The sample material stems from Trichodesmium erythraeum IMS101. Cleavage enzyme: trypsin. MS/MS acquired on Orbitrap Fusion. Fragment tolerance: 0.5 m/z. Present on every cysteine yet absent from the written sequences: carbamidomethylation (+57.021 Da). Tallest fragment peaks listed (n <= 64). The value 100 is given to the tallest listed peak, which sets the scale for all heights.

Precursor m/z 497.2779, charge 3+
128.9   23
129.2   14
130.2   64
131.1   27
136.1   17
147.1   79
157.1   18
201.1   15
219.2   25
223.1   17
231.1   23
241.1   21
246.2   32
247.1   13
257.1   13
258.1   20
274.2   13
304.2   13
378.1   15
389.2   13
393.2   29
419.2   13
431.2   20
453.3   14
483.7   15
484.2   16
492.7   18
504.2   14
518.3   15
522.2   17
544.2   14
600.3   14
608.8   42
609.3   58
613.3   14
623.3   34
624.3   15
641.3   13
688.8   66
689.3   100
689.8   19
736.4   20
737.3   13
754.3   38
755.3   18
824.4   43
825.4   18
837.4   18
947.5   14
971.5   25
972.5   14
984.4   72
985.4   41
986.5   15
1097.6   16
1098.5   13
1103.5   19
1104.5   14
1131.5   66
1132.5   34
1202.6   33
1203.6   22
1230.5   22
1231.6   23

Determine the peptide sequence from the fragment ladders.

Precursor neutral mass is 1488.812 Da (m/z 497.2779, charge state 3+).

Stepping through the y ions from the C-terminus, beginning from water plus a proton (19.018):
y1 147.1: +128.1 = K/Q
y2 246.2: +99.1 = V
y3 393.2: +147.0 = F
y4 522.2: +129.0 = E
y5 623.3: +101.1 = T
y6 736.4: +113.1 = L/I
Beyond the last y ion, up to the whole peptide (MH+): 753.4 = unidentified residues

The b ladder begins at 1.007 (a proton) and is read from the N-terminus:
b2 274.2: +273.2 = possibly C(+57.02) + L/I, or S + W (order not shown)
b4 544.2: +270.0 = possibly N + R (order not shown)
b5 641.3: +97.1 = P
b6 754.3: +113.0 = L/I
b? 1097.6: +343.3 = unidentified residues
MH+ less water exceeds the last b ion by 374.2, corresponding to unidentified residues

The steps fix {273.2}{270.0}PLLTEFV(K/Q), where a mass stands for residues that they leave open. Leu and Ile weigh the same, so both are written L.

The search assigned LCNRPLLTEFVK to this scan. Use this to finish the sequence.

LC(+57.02) accounts for the 273.2 gap (calc. 273.115).
NR accounts for the 270.0 gap (calc. 270.144).
The whole peptide comes to 1488.812 Da, against 1488.812 measured.

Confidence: high
Fragment assignments: 147.1 -> y1 | 246.2 -> y2 | 274.2 -> b2 | 393.2 -> y3 | 504.2 -> y4-H2O | 522.2 -> y4 | 544.2 -> b4 | 609.3 -> y10++ | 613.3 -> a5 | 623.3 -> y5 | 624.3 -> y5 13C | 641.3 -> b5 | 689.3 -> y11++ | 736.4 -> y6 | 754.3 -> b6 | 755.3 -> b6 13C | 1097.6 -> b9 | 1098.5 -> b9 13C